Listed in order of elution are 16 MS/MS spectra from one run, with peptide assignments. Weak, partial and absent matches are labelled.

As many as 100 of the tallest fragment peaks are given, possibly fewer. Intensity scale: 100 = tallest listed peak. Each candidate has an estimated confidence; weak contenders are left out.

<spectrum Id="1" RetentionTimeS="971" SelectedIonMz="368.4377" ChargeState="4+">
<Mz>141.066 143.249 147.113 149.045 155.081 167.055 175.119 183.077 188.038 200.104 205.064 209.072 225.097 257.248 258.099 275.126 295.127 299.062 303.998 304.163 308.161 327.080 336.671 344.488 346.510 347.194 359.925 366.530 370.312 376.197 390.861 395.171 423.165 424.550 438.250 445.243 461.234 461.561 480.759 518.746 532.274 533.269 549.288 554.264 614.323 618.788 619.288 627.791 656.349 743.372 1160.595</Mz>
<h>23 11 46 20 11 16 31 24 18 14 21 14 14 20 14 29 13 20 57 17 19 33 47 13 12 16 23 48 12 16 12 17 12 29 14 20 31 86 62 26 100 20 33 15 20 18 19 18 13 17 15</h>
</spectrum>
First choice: AQSSHASLRADAEK (confidence 90%)
Bond coverage: 6 of 13; From protein: Ribosome binding protein 1 (RRBP1, F1MDC1); Protein's organism: Bos taurus; Observed mass: 1469.722 Da
What each peak is:
147.113 y1
183.077 b2-NH3
200.104 b2
336.671 y6-NH3++
347.194 y3
366.530 y10+++
424.550 y12+++
445.243 y8++
461.234 b9-NH3++
480.759 y9++
549.288 y10++
554.264 b11-NH3++

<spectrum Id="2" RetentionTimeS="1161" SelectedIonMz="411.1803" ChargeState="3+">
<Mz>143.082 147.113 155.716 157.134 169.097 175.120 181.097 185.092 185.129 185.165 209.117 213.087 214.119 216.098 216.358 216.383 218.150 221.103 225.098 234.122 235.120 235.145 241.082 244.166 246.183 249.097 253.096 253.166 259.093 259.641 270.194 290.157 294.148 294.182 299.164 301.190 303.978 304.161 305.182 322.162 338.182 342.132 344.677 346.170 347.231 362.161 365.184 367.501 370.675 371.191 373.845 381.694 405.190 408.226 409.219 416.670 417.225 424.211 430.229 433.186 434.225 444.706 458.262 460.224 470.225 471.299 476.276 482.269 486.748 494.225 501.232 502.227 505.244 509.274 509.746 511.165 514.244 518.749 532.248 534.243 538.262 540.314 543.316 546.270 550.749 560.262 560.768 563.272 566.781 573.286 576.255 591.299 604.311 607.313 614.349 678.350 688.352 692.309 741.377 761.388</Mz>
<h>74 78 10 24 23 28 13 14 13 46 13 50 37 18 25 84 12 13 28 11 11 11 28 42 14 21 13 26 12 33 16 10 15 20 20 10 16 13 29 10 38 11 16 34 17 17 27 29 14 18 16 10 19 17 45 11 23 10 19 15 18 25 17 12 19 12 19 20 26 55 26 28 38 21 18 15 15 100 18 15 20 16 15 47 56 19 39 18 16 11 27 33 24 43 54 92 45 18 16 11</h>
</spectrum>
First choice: MPDM(+15.99)HVNM(+15.99)PK (confidence 90%)
Bond coverage: 8 of 9; From protein: AHNAK nucleoprotein (AHNAK, A0A3Q1NE82); Protein's organism: Bos taurus; Observed mass: 1230.519 Da
What each peak is:
147.113 y1
244.166 y2
294.148 y5-NH3++
367.501 y9+++
371.191 y6++
444.706 y7++
470.225 y8-CH4SO++
502.227 y8++
505.244 y4
518.749 y9-CH4SO++
540.314 y5-CH4SO
550.749 y9++
604.311 y5
741.377 y6
Probable co-eluting peptide: AAALEAM(+15.99)K, charge 2, m/z 410.72; its peaks: b2 143.082, b3 214.119, y3 365.184, y4 494.225, y5 607.313, y6 678.350

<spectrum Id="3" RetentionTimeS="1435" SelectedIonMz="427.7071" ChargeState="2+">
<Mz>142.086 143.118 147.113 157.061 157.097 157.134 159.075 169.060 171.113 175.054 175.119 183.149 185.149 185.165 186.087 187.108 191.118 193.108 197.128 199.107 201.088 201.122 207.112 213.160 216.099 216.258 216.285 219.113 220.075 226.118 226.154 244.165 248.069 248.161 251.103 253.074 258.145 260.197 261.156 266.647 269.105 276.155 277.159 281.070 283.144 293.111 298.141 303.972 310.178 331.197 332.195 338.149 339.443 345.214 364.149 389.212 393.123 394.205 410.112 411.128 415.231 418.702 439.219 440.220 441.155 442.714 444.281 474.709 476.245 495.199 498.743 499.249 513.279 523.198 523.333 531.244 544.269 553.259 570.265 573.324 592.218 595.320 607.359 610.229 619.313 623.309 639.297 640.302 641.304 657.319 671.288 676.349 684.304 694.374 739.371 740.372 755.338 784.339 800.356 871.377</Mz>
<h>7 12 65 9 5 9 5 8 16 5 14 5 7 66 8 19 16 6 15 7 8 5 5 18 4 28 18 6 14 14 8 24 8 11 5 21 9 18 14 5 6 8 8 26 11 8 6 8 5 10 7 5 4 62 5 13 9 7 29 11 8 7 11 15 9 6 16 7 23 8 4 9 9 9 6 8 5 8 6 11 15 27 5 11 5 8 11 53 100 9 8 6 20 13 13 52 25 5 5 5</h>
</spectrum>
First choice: VAMENYK (confidence 85%); or C(+57.02)SYVPTK (confidence 10%)
Bond coverage: 5 of 6; From protein: SURP and G-patch domain-containing protein 1 (SUGP1, A4FV64); Protein's organism: Bos taurus; Observed mass: 853.400 Da
What each peak is (best match):
143.118 a2
147.113 y1
171.113 b2
310.178 y2
418.702 parent-H2O++
553.259 y4
684.304 y5
755.338 y6

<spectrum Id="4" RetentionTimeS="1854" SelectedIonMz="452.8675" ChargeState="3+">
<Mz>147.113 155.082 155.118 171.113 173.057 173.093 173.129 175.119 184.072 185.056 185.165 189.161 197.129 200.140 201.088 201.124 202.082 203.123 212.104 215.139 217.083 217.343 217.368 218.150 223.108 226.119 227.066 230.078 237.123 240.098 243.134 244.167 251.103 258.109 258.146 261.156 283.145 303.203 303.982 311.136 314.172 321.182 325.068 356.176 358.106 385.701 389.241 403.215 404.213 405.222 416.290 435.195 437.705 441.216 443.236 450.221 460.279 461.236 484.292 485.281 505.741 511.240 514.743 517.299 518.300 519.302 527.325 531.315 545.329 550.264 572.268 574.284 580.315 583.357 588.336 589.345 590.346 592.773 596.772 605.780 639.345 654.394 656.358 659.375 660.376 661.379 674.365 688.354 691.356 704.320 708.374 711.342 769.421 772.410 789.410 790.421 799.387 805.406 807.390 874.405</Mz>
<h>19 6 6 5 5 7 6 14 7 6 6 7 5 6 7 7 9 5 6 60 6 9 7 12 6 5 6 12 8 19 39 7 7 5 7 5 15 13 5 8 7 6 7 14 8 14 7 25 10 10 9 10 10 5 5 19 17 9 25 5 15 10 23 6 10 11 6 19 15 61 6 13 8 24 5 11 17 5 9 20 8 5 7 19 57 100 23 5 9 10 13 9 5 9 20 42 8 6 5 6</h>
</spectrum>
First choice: GDYFYHSENPK (confidence 90%)
Bond coverage: 7 of 10; From protein: Transmembrane protein 43 (TMEM43, A0AAA9S182); Protein's organism: Bos taurus; Observed mass: 1355.581 Da
What each peak is:
147.113 y1
173.057 b2
244.167 y2
356.176 y6++
437.705 y7++
511.240 y8++
574.284 y5
592.773 y9++
711.342 y6
874.405 y7

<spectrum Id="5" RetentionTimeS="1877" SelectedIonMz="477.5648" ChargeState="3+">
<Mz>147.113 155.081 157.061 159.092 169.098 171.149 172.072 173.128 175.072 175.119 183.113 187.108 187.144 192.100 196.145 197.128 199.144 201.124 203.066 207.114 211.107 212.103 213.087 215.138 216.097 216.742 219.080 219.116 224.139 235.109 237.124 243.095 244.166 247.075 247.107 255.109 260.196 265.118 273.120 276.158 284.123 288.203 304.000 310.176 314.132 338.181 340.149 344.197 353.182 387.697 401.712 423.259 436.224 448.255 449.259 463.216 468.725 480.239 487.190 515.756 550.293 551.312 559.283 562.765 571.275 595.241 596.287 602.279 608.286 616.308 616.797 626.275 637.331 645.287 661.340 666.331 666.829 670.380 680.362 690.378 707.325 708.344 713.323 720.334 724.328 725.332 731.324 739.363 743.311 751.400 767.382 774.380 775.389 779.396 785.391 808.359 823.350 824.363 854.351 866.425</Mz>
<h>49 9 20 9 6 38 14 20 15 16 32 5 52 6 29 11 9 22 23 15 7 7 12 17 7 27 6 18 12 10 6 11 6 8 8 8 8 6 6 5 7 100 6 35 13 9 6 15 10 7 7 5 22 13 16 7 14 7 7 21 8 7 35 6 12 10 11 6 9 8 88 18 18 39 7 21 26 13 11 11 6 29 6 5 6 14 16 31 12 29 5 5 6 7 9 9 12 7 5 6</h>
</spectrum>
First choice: GNTQAANHSFDIR (confidence 90%)
Bond coverage: 9 of 12; From protein: Protein odr-4 homolog (ODR4, F1N582); Protein's organism: Bos taurus; Observed mass: 1429.673 Da
What each peak is:
172.072 b2
175.119 y1
255.109 b3-H2O
273.120 b3
288.203 y2
387.697 y6++
480.239 y8++
515.756 y9++
550.293 y4
571.275 y10-NH3++
637.331 y5
774.380 y6

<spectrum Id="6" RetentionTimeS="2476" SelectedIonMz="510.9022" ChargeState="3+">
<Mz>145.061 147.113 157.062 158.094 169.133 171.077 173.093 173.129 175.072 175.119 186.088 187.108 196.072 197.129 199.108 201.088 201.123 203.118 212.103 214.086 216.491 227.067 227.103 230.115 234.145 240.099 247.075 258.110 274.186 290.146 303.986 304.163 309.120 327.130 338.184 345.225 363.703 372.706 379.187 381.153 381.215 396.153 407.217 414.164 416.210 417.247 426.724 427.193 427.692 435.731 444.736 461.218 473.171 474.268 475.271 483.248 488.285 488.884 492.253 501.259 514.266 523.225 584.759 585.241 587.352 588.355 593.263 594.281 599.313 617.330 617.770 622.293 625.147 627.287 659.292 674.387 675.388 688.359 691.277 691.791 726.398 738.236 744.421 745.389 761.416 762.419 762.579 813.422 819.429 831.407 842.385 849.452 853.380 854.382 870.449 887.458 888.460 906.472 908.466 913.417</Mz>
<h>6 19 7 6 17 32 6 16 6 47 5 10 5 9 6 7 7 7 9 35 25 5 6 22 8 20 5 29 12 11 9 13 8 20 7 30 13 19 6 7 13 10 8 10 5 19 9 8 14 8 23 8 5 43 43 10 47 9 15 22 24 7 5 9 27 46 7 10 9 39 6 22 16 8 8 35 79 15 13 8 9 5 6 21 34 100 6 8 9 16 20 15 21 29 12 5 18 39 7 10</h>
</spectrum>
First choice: EDVC(+57.02)PVFDHSPTK (confidence 60%); or EEEQM(+15.99)HLEALER isolated at M+1 (confidence 15%); or something else (confidence 25%)
Observed mass: 1529.685 Da
What each peak is (best match):
147.113 y1
227.067 b2-H2O
416.210 y7++
514.266 y9++
594.281 y10++
831.407 y7

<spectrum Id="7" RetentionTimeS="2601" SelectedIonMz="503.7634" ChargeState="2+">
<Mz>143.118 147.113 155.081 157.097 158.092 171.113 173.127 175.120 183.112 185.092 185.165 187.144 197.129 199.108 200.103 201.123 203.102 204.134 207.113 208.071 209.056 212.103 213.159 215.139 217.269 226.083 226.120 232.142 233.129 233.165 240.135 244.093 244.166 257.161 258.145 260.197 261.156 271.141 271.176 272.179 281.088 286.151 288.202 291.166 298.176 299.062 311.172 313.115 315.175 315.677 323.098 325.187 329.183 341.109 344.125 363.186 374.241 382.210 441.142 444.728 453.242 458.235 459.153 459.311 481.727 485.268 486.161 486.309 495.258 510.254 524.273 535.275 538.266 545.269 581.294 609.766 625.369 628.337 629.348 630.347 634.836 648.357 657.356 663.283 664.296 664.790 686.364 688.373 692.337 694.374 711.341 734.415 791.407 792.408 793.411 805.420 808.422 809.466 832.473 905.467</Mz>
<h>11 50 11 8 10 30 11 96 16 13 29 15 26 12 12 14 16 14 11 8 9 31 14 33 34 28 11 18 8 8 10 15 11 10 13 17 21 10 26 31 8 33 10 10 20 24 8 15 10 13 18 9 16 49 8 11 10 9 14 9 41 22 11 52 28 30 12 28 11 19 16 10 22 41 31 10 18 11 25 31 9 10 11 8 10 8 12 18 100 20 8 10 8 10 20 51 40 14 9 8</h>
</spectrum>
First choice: TPNLAFSEK (confidence 99%)
Bond coverage: 7 of 8; From protein: Junctional cadherin 5-associated protein (JCAD, A2VE02); Protein's organism: Bos taurus; Observed mass: 1005.512 Da
What each peak is:
147.113 y1
171.113 a2
199.108 b2
258.145 y2-H2O
363.186 y3
444.728 y8-NH3++
453.242 y8++
495.258 parent-NH3++
510.254 y4
581.294 y5
694.374 y6
791.407 y7-NH3
808.422 y7
905.467 y8

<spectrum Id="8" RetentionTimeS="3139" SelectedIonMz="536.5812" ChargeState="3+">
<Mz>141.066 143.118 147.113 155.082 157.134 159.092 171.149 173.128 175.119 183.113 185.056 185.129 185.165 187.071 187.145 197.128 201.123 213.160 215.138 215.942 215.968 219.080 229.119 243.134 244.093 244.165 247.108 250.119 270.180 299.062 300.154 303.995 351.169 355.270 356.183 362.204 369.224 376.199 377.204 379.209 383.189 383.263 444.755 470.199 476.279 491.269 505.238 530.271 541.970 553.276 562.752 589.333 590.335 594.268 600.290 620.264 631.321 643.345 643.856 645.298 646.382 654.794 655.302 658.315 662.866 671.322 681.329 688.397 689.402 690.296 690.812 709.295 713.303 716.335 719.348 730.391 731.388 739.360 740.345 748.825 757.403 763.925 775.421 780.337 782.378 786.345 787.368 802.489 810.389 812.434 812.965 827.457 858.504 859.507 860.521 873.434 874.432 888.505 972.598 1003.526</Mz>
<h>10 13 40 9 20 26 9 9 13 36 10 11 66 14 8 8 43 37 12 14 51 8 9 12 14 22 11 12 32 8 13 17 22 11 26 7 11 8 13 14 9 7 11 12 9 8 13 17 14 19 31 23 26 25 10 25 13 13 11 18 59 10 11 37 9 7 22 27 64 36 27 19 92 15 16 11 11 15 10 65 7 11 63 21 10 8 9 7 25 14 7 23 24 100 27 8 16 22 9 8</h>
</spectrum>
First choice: EVADRWAADGWGM(+15.99)K (confidence 90%)
Bond coverage: 7 of 13; Observed mass: 1606.722 Da
What each peak is:
147.113 y1
159.092 immonium W
201.123 a2
229.119 b2
300.154 b3
351.169 y3
530.271 y5-CH4SO
553.276 b5-H2O
594.268 y5
645.298 y6-CH4SO
654.794 y11++
709.295 y6
716.335 y7-CH4SO
739.360 b6-H2O
740.345 b6-NH3
780.337 y7
787.368 y8-CH4SO
810.389 b7-H2O
Probable co-eluting peptide: VLGIVVQNTK, charge 2, m/z 535.83; its peaks: b2 213.160, b3 270.180, y3 362.204, b4 383.263, y5 589.333, y6 688.397, y8 858.504

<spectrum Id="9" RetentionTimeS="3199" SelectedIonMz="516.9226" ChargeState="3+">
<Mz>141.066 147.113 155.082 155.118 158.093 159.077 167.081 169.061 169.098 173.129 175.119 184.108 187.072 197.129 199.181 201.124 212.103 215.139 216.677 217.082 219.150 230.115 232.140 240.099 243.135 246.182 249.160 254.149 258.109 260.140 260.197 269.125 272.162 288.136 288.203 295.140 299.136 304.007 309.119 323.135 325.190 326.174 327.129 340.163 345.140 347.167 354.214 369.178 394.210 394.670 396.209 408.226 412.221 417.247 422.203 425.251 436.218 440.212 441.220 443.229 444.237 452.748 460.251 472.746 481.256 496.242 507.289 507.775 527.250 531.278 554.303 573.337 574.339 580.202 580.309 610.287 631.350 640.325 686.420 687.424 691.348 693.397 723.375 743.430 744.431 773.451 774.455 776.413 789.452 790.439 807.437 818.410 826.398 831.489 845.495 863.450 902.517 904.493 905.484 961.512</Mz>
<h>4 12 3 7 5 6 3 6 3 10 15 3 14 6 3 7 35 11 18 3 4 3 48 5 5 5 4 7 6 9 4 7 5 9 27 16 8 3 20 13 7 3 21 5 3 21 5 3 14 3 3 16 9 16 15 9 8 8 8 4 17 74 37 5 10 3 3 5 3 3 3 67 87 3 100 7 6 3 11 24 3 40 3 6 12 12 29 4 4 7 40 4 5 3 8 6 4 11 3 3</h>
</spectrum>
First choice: ADKPDLGEINSFDK (confidence 90%)
Bond coverage: 8 of 13; From protein: Thymosin beta-10 (TMSB10, P21752); Protein's organism: Bos taurus; Observed mass: 1547.746 Da
What each peak is:
147.113 y1
159.077 a2
169.061 b2-H2O
187.072 b2
394.210 b4-H2O
412.221 b4
496.242 y4
527.250 b5
610.287 y5
640.325 b6
723.375 y6
826.398 b8
Probable co-eluting peptide: EGASILLDGR, charge 2, m/z 515.78; its peaks: y1 175.119, y2 232.140, b3 258.109, b4 345.140, y3 347.167, y4 460.251, y5 573.337, y6 686.420, y7 773.451

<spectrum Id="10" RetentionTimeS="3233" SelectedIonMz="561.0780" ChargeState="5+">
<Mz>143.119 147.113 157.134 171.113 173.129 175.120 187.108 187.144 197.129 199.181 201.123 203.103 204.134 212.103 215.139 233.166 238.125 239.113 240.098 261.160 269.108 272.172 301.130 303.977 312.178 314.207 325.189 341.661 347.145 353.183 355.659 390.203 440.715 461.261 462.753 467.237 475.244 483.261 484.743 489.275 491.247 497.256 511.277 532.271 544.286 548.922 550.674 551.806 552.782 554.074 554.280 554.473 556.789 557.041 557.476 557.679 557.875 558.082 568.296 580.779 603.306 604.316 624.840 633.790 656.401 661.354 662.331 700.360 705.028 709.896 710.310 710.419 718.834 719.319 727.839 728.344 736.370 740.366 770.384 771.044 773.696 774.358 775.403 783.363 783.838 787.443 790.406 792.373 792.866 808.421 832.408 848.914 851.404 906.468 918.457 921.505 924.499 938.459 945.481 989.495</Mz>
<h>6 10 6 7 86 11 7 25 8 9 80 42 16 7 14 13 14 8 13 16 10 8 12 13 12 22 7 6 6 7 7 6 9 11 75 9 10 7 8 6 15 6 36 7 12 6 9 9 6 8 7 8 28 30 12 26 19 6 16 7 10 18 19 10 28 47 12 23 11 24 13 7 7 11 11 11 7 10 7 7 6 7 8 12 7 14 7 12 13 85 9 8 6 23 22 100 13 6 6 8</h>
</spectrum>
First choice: QQILTHQQQLEEQDHLLEDYHR (confidence 90%)
Bond coverage: 10 of 21; From protein: A-kinase anchoring protein 9 (AKAP9, A0A3Q1MK49); Protein's organism: Bos taurus; Observed mass: 2800.354 Da
What each peak is:
175.120 y1
238.125 y3++
239.113 b2-H2O
240.098 b2-NH3
312.178 y2
353.183 b3-NH3
475.244 y3
544.286 b9-H2O++
557.476 parent-H2O^5
557.679 parent-NH3^5
557.875 parent-NH3^5 isotope
718.834 y11-H2O++
719.319 y5
727.839 y11++
728.344 y11++ isotope
773.696 y18+++
783.363 y12-H2O++
783.838 y12-NH3++
792.373 y12++
832.408 y6
848.914 y13++
851.404 b14-H2O++
945.481 y7
Probable co-eluting peptide: TVIFVATGEGK, charge 2, m/z 561.31; its peaks: y1 147.113, b2 201.123, y2 204.134, b3 314.207, y4 390.203, y5 491.247, y7 661.354, y8 808.421, y9 921.505

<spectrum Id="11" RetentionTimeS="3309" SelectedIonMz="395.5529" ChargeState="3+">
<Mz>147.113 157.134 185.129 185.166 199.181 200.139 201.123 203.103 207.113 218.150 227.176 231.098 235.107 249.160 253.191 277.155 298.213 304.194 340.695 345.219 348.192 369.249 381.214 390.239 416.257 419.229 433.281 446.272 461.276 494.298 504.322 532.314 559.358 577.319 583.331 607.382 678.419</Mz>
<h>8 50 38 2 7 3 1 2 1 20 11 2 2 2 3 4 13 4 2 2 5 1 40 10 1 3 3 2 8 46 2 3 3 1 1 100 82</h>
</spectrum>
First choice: EYVIPSLAHR (confidence 60%); or something else (confidence 40%)
Observed mass: 1183.637 Da
What each peak is:
340.695 y6++
583.331 y5

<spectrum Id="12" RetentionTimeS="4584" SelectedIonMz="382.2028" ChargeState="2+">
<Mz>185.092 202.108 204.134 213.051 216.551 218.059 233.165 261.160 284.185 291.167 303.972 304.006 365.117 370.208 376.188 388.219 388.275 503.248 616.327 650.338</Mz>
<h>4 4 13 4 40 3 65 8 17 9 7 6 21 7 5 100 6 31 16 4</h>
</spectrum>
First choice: LFDPSGK (confidence 95%)
Bond coverage: 4 of 6; From protein: Myosin light chain 7 (MYL7, A0AAA9SXS0); Protein's organism: Bos taurus; Observed mass: 762.391 Da
What each peak is:
185.092 internal PS
204.134 y2
233.165 a2
261.160 b2
291.167 y3
370.208 y4-H2O
376.188 b3
388.219 y4
503.248 y5

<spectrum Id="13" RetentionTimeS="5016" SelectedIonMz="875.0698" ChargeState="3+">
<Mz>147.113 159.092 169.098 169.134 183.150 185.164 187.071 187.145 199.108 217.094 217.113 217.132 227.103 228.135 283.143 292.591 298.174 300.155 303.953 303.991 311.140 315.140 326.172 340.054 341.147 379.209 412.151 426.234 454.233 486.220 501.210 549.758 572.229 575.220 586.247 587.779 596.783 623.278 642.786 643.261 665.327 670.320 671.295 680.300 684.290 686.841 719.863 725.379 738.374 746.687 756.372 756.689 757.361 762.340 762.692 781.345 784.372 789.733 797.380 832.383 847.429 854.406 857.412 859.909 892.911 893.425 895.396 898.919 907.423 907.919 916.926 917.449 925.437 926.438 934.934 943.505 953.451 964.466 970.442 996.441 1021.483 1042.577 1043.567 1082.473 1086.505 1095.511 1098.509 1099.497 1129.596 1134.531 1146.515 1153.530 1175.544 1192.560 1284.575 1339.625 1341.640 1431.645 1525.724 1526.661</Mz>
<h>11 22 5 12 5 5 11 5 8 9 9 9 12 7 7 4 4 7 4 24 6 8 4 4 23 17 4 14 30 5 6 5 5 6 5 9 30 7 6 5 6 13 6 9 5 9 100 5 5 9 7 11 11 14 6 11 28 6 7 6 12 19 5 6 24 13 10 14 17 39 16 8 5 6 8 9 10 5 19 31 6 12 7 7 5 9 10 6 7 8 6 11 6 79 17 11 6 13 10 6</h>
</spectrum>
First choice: GQHYANIWQGEFPVTNTGEDGFR (confidence 99%)
Bond coverage: 13 of 22; From protein: Formylglycine-generating enzyme (SUMF1, Q0P5L5); Protein's organism: Bos taurus; Observed mass: 2622.188 Da
What each peak is:
159.092 immonium W
298.174 internal PVT
379.209 y3
501.210 internal WQGE
549.758 b9++
587.779 y11-H2O++
596.783 y11++
623.278 y5
642.786 b11++
670.320 y12++
671.295 b6
680.300 y6
781.345 y7
784.372 b7
895.396 y8
970.442 b8
996.441 y9
1095.511 y10
1098.509 b9
1175.544 y11-NH3
1192.560 y11
1284.575 b11
1339.625 y12
1431.645 b12

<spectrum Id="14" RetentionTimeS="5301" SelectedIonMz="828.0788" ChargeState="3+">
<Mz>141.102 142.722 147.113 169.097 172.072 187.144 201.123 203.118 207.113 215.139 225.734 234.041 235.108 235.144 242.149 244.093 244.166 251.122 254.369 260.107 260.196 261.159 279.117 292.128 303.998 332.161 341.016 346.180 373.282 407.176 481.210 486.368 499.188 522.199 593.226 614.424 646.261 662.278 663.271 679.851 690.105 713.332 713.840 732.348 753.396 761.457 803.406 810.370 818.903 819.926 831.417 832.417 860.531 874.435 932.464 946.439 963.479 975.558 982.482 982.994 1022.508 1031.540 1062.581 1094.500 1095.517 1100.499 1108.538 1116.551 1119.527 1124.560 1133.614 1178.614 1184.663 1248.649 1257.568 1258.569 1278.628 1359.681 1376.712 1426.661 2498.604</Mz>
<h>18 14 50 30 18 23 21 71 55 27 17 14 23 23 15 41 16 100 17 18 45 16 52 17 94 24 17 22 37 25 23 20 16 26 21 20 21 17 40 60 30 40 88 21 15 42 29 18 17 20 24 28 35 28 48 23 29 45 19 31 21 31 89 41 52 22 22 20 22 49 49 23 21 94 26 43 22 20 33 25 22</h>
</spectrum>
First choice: AYGNLGNTHYLLGSFAEATAFHK (confidence 90%)
Bond coverage: 8 of 22; From protein: G-protein-signaling modulator 1 (GPSM1, A0A3Q1MKT3); Protein's organism: Bos taurus; Observed mass: 2481.215 Da
What each peak is:
147.113 y1
207.113 a2
235.108 b2
292.128 b3
803.406 y7
831.417 b16-H2O++
874.435 y8
982.482 y18++
1108.538 y10
1124.560 y21++
1278.628 y12
Probable co-eluting peptide: FMQDASDVM(+15.99)QLLLK, charge 2, m/z 827.92; its peaks: y2 260.196, b2 279.117, y3 373.282, b3 407.176, b4 522.199, y5 614.424, y6 761.457, y9 1062.581, y10 1133.614, y11 1248.649, y12 1376.712

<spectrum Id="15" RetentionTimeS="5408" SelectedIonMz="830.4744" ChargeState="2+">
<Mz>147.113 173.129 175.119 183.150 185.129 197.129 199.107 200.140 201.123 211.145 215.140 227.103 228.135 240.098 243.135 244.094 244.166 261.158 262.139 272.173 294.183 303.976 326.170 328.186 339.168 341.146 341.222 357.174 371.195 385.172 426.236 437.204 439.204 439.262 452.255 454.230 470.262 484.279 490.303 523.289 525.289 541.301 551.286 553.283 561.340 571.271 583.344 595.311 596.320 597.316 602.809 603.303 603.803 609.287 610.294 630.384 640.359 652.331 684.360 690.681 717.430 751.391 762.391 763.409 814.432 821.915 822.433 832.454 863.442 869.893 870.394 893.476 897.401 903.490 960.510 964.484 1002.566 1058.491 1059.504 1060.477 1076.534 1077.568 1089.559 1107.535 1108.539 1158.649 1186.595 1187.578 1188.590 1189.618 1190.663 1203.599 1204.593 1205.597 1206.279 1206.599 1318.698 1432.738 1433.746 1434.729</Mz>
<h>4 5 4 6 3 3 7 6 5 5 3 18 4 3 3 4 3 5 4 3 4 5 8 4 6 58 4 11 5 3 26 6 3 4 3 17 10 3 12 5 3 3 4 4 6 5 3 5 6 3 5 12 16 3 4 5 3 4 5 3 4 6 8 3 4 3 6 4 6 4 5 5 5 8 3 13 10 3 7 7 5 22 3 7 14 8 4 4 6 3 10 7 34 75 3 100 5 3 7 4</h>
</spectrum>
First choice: TVTSLGVVADGVAPVFK (confidence 90%)
Bond coverage: 10 of 16; From protein: WW domain-binding protein 4 (WBP4, A0A3Q1MGA6); Protein's organism: Bos taurus; Observed mass: 1658.934 Da
What each peak is:
147.113 y1
173.129 a2
201.123 b2
294.183 y2
371.195 b4-H2O
452.255 y9++
484.279 b5-H2O
490.303 y4
541.301 b6-H2O
561.340 y5
640.359 b7-H2O
717.430 y7
814.432 y8-H2O
832.454 y8
903.490 y9
1002.566 y10
1158.649 y12
Probable co-eluting peptide: ELNLILTTGGTGFAPR, charge 2, m/z 830.46; its peaks: y1 175.119, b2 243.135, y2 272.173, b3 357.174, b4 470.262, b5 583.344, y8 762.391, y9 863.442, y10 964.484, y11 1077.568

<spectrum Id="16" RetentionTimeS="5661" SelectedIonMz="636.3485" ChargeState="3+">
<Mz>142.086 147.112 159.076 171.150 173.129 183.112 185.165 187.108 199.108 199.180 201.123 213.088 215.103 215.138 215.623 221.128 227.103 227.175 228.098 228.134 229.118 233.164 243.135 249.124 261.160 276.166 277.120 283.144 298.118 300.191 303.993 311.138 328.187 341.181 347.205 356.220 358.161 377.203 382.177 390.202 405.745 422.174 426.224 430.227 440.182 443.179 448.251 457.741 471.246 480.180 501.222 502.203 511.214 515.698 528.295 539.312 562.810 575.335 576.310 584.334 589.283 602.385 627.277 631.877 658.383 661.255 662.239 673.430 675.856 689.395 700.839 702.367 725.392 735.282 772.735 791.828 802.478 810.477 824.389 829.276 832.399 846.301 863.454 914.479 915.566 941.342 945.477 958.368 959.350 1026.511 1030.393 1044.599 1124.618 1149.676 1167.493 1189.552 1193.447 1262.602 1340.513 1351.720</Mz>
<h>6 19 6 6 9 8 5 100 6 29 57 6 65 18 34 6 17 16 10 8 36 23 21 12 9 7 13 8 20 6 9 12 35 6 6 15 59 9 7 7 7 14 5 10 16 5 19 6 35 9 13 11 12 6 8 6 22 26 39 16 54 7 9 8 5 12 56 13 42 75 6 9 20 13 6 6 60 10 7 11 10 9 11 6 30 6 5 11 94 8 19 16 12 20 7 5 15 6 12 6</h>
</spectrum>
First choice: GTSIVVPEPLHFSLPGEK (confidence 90%)
Bond coverage: 7 of 17; From protein: Ufm1-specific protease 2 (UFSP2, E1BK69); Protein's organism: Bos taurus; Observed mass: 1906.024 Da
What each peak is:
147.112 y1
159.076 b2
228.098 b3-H2O
341.181 b4-H2O
430.227 y4
457.741 y8++
539.312 b6-H2O
562.810 y10++
675.856 y12++
725.392 y13++
914.479 y8
1124.618 y10
Probable co-eluting peptide: DLELLIQTATR, charge 2, m/z 636.86; its peaks: b2 229.118, y2 276.166, y3 347.205, b3 358.161, y4 448.251, b4 471.246, y5 576.310, b5 584.334, y6 689.395, y7 802.478, y8 915.566

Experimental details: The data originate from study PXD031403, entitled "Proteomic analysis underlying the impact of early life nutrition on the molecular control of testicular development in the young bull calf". The sample analysed here came from Bos taurus. Holstein bull calves were fed a high or moderate plane of nutrition for the first 12 weeks of life. Testes parenchyma proteomes were compared to see how early life nutrition affects testicular development. Recorded for this sample: material: testes parenchyma. Digested with trypsin. The measurements used Q Exactive as the mass spectrometer and HCD for fragmentation.